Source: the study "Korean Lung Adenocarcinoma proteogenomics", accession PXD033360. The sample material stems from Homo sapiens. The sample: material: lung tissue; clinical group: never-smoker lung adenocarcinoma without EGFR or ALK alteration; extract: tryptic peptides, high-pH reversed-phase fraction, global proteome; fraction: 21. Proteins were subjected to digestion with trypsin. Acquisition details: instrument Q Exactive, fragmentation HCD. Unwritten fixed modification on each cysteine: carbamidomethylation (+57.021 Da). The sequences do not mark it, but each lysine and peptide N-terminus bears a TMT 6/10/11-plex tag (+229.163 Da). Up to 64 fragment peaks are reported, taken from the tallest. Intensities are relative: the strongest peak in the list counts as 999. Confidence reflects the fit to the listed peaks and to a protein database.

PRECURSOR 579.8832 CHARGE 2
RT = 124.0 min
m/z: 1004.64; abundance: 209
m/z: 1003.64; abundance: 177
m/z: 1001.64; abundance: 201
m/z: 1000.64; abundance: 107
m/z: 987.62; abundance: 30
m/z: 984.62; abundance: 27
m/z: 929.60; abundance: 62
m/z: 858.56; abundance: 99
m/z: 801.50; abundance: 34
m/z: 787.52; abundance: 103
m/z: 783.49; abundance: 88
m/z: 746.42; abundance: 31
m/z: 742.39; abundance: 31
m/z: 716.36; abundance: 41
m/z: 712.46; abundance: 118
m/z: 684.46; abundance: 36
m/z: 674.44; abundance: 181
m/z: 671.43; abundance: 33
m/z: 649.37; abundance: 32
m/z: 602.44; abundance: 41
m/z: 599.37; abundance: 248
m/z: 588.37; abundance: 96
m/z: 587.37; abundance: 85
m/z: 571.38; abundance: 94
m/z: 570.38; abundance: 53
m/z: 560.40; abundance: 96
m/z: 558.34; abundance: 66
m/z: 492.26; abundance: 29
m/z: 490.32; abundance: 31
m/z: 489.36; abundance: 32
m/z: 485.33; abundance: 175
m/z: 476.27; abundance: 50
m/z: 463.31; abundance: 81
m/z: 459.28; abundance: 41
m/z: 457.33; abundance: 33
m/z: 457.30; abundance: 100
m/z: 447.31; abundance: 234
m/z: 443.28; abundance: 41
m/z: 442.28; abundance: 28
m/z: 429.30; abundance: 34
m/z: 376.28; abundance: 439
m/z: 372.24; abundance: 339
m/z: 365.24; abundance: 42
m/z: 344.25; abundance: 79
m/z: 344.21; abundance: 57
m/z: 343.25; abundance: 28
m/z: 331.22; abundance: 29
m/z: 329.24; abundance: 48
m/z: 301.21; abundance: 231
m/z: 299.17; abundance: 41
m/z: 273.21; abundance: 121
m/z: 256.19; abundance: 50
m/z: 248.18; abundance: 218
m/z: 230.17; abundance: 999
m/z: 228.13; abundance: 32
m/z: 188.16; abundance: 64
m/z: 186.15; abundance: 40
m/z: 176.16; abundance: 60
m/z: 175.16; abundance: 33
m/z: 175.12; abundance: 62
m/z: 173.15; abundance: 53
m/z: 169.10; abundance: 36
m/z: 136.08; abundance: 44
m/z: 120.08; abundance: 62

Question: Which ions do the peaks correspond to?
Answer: 376.28: y1 +K, 447.31: y2 +A, 560.40: y3 +L, 674.44: y4 +N, 787.52: y5 +I, 858.56: y6 +A, 301.21: b1 +A, 372.24: b2 +A, 485.33: b3 +I, 599.37: b4 +N, 712.46: b5 +L, 783.49: b6 +A, 429.30: y2-H2O, 273.21: a1, 344.25: a2, 457.33: a3, 571.38: a4, 684.46: a5, 228.13: internal IN, 299.17: internal AIN, 230.17: intact tag

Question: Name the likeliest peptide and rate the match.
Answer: AAINLAK (0.99)

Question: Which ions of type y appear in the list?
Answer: y1, y2, y3, y4, y5 and y6.

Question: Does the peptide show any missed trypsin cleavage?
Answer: Zero missed sites.

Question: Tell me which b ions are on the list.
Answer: b1, b2, b3, b4, b5 and b6.